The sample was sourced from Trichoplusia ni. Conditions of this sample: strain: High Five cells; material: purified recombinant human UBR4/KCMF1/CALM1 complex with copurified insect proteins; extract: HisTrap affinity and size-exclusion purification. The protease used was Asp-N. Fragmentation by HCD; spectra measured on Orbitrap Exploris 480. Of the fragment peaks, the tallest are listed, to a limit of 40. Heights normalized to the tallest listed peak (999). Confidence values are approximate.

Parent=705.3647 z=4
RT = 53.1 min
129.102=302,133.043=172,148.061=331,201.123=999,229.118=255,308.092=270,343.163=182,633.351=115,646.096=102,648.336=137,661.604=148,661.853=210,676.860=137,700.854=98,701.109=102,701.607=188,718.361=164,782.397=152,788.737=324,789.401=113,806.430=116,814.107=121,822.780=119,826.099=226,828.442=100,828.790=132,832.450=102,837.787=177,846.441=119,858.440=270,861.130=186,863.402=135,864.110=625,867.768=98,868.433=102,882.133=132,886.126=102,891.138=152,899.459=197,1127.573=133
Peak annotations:
| m/z | ion |
|---|---|
| 133.043 | imm. C(cam) |
| 148.061 | y1 |
| 201.123 | a2 |
| 229.118 | b2 |
| 308.092 | y2 |
| 343.163 | b3 |
| 648.336 | y22++++ |
| 700.854 | parent-H2O++++ |
| 701.109 | parent-NH3++++ |
| 718.361 | y12++ |
| 782.397 | y13++ |
| 814.107 | b21+++ |
| 826.099 | y21+++ |
| 837.787 | b22+++ |
| 846.441 | y14++ |
| 863.402 | y7 |
| 864.110 | y22+++ |
| 891.138 | b23+++ |
| 899.459 | b8 |
| 1127.573 | b10 |
Proposed peptide: DLNLSRAEVEKQKANMKLRSQAC(+57.02)E
Chance of being right: 0.90
Lower-ranked matches: none
Modified residues: carbamidomethylation on C23
Chemical formula: C115H200N38O40S2
Calculated monoisotopic mass: 2817.4225 Da
Error: +2.5 ppm
Intensity explained: 61%
Protein match: Formin-binding protein 1-like isoform X1 (LOC113492563, A0A7E5VC50)
Taxon: Trichoplusia ni
Stretches of unproven order: D1-L2, L4-E8, V9-E10, K13-K17, L18-Q21